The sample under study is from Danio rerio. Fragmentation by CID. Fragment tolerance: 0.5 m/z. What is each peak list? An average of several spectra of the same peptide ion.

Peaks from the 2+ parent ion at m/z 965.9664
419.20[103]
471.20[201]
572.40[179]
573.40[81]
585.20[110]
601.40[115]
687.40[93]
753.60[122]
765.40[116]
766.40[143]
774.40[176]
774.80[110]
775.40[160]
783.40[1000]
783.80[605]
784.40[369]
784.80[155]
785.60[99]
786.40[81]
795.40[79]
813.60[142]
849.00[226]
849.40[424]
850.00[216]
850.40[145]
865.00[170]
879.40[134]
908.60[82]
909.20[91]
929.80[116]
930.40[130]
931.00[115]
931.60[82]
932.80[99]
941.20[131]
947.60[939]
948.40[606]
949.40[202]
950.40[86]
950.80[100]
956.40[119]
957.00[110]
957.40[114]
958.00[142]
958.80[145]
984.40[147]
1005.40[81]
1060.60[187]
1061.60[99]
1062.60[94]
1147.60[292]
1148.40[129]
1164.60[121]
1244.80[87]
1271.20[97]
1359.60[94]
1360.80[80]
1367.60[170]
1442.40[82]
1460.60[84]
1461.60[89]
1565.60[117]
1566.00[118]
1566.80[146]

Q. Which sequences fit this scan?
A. SFMPTGYSLPYDTPLNK, 99%

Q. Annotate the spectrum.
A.
783.40  y14²⁺
947.60  y8
948.40  y8 M+1
849.40  y15²⁺
1147.60  y10
471.20  y4
1060.60  y9
572.40  y5
1367.60  y12
984.40  b9
766.40  b7-H2O
1148.40  y10 M+1
1566.00  y14
957.00  precursor-H2O²⁺
1061.60  y9 M+1
1359.60  b12
687.40  y6
1461.60  b13 M+1
1460.60  b13
573.40  y5 M+1

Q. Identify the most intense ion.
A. Ion y14²⁺ is the peak at m/z 783.40: the last 14 residues (PTGYSLPYDTPLNK), charge 2+.